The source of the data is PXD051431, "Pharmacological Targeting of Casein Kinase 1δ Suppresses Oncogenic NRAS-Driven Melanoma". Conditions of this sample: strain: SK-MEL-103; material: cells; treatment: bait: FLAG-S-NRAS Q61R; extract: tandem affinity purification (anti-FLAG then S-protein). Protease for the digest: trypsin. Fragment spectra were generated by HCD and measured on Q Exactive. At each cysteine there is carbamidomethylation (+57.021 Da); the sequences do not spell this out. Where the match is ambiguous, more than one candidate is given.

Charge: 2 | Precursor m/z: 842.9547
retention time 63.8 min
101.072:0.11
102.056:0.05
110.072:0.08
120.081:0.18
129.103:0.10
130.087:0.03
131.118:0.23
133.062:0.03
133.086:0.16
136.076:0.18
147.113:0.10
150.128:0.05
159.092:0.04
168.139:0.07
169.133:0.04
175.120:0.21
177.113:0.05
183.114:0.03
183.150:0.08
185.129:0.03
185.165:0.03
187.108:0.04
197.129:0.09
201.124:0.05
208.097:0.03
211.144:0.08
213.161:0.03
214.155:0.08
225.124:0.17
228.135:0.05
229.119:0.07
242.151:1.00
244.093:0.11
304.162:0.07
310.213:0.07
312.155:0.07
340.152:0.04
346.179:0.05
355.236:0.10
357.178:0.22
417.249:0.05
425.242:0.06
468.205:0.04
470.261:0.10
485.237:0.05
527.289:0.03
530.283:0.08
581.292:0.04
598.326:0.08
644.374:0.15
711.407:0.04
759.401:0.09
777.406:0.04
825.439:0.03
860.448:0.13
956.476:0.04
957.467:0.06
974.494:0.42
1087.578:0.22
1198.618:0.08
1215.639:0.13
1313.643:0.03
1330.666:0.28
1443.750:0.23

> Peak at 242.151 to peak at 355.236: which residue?
Difference 113.085, in line with leucine or isoleucine (L/I) (residue mass 113.084).

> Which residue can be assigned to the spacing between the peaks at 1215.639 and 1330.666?
It works out to 115.027, which fits aspartate (D) (residue mass 115.027).

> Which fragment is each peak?
175.120 (y1), 304.162 (y2), 417.249 (y3), 644.374 (y5), 759.401 (y6), 860.448 (y7), 974.494 (y8), 1087.578 (y9), 1215.639 (y10), 1330.666 (y11), 1443.750 (y12), 242.151 (b2), 355.236 (b3), 470.261 (b4), 598.326 (b5), 711.407 (b6), 956.476 (y8-H2O), 957.467 (y8-NH3), 1198.618 (y10-NH3), 1313.643 (y11-NH3), 777.406 (y13-H2O²⁺), 225.124 (b2-NH3), 581.292 (b5-NH3), 214.155 (a2), 201.124 (int(ID-CO)), 228.135 (int(IN)), 229.119 (int(ID)), 244.093 (int(DQ)), 357.178 (int(QID)), 485.237 (int(QIDQ)), 101.072 (Imm-Q), 102.056 (Imm-E)

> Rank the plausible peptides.
LQIDQINTDLNLER (very high, 99%)

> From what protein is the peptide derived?
Myosin-9 (MYH9, P35579), residues 1757 to 1770.

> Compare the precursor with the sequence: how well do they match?
The calculated m/z comes out at 842.9469, for an error of +9.3 ppm.

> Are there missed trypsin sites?
None present.